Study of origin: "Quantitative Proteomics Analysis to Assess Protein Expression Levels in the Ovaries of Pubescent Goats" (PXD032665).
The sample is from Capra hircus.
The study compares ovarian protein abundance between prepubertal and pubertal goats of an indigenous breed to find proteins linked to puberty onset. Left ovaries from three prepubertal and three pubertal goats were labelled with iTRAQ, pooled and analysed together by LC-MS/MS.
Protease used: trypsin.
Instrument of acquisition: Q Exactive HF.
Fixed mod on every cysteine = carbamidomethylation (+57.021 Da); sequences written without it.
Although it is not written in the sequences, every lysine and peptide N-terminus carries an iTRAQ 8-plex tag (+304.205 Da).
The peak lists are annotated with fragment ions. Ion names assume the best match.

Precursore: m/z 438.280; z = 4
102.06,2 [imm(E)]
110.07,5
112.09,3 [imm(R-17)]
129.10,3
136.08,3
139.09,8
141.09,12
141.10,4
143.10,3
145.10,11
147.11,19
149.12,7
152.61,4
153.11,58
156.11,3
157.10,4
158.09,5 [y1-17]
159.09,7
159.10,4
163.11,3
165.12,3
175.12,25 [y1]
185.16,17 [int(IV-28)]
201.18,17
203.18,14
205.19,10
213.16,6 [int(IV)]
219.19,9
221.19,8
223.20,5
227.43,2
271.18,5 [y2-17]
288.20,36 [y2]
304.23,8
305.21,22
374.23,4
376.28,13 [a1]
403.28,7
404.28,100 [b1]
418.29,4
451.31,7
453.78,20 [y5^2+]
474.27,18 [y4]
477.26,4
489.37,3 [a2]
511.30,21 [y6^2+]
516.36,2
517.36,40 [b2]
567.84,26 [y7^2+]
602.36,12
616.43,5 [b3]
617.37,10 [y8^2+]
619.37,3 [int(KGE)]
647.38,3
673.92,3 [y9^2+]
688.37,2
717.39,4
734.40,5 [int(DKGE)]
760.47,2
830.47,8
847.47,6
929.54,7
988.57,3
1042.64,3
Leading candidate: VIVLDKGEIR (confidence 0.99)
PTMs: only the fixed ones; Share of listed intensity explained: 52%; Backbone bonds with an ion: 8 of 9; Measured neutral mass: 1749.091 Da; Order not shown by the fragments: G7-E8